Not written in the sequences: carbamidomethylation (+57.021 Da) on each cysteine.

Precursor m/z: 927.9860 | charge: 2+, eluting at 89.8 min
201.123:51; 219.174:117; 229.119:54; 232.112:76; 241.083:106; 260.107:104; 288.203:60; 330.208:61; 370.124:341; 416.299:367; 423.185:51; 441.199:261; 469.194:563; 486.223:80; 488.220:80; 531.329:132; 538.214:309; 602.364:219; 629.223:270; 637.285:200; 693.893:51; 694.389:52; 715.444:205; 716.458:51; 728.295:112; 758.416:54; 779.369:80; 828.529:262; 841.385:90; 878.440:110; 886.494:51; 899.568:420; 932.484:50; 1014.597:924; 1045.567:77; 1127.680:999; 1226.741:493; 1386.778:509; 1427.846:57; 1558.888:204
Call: (pyro)-QEEVCVIDALLADIRK
Posterior probability: 99%
Chemical formula: C80H135N21O27S; Theoretical neutral mass: 1853.9557 Da; Matched intensity: 81%; Organism: Homo sapiens; Observed mass: 1853.957 Da; Residues whose order the peaks leave open: Q1-E2, I14-K16
Annotated peaks:
- int EV-CO, 201.123
- int EV, 229.119
- int VC-CO, 232.112
- b2, 241.083
- int VC, 260.107
- b3, 370.124
- y3, 416.299
- a4, 441.199
- b4, 469.194
- int EVCV, 488.220
- y4, 531.329
- y5, 602.364
- b5, 629.223
- y12 2+, 693.893
- y12 2+ isotope, 694.389
- y6, 715.444
- b6, 728.295
- y7, 828.529
- b7, 841.385
- y8, 899.568
- y9, 1014.597
- y10, 1127.680
- y11, 1226.741
- y12, 1386.778

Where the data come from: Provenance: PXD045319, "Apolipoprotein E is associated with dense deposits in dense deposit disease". The sample was prepared from Homo sapiens. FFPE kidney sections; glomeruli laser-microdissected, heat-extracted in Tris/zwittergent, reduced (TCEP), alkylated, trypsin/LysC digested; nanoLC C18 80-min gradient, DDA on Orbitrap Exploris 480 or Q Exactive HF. The sample: material: laser-microdissected glomeruli (FFPE kidney biopsy); clinical group: C3 glomerulonephritis. Protease used: trypsin.